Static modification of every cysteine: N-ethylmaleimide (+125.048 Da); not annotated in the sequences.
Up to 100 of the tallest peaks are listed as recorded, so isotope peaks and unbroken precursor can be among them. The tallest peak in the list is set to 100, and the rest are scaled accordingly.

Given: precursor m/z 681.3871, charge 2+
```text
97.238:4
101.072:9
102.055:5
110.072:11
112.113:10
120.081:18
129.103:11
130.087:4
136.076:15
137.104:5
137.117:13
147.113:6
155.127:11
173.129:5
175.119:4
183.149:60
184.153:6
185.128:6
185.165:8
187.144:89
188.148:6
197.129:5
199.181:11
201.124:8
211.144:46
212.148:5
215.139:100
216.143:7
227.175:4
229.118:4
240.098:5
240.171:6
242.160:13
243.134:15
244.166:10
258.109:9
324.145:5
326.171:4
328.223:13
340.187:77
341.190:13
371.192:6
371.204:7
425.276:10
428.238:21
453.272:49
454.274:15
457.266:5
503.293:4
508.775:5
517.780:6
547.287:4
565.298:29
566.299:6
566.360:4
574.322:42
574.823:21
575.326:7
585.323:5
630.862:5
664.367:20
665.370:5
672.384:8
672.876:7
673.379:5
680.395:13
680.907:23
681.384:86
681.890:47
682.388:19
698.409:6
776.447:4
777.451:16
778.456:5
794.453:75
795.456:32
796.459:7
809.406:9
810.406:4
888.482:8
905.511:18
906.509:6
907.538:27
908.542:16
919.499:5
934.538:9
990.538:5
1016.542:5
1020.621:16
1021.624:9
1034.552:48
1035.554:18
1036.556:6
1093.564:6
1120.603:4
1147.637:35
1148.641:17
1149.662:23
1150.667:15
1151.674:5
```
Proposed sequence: TLIEQLVHWSK(+8)
Estimated confidence: firm
Competing matches: none close
Calculated mass: 1360.7594 Da
Mass error: +0.2 ppm
Source protein: GTPase-GDP dissociation stimulator vimar (vimar, A1Z6S7)
Organism: Drosophila melanogaster
Neutral mass: 1360.760 Da
Order not fixed by the main ion series: none
Labelled peaks: [(155.127, "y(1)"), (242.160, "y(2)"), (428.238, "y(3)"), (565.298, "y(4)"), (664.367, "y(5)"), (777.451, "y(6)"), (905.511, "y(7)"), (1034.552, "y(8)"), (517.780, "y(8)++"), (1147.637, "y(9)"), (574.322, "y(9)++"), (630.862, "y(10)++"), (215.139, "b(2)"), (328.223, "b(3)"), (457.266, "b(4)"), (585.323, "b(5)"), (698.409, "b(6)"), (934.538, "b(8)"), (137.117, "y(1)-H2O"), (547.287, "y(4)-H2O"), (888.482, "y(7)-NH3"), (1016.542, "y(8)-H2O"), (508.775, "y(8)-H2O++"), (197.129, "b(2)-H2O"), (187.144, "a(2)"), (672.384, "prec-H2O++"), (672.876, "prec-NH3++"), (681.384, "prec++"), (199.181, "internal LI-CO"), (227.175, "internal LI"), (240.098, "internal EQ-H2O"), (243.134, "internal IE"), (258.109, "internal EQ"), (324.145, "internal HW"), (371.192, "internal IEQ"), (101.072, "imm(Q)"), (102.055, "imm(E)"), (110.072, "imm(H)"), (188.148, "a(2) M+1"), (216.143, "b(2) M+1"), (566.299, "y(4) M+1"), (574.823, "y(9)++ M+1"), (575.326, "y(9)++ M+2"), (665.370, "y(5) M+1"), (673.379, "prec-NH3++ M+1"), (681.890, "prec++ M+1"), (682.388, "prec++ M+2"), (778.456, "y(6) M+1"), (906.509, "y(7) M+1"), (1035.554, "y(8) M+1"), (1036.556, "y(8) M+2"), (1148.641, "y(9) M+1")]

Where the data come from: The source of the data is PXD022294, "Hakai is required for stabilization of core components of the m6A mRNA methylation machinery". Sample species: Drosophila melanogaster. S2R+ cells depleted by dsRNA over 6 days, MG132 for 6 h before RIPA lysis; SILAC heavy/light lysates mixed 1:1, in-gel trypsin digestion, C18 StageTips; LC-MS/MS on Q Exactive Plus, MaxQuant quantification. Sample conditions: strain: S2R+; material: cells; silac mix: Hakai knockdown (heavy) vs lacZ control knockdown (light), forward. Peptides were generated by digestion with trypsin. Data were collected with HCD fragmentation on Q Exactive Plus.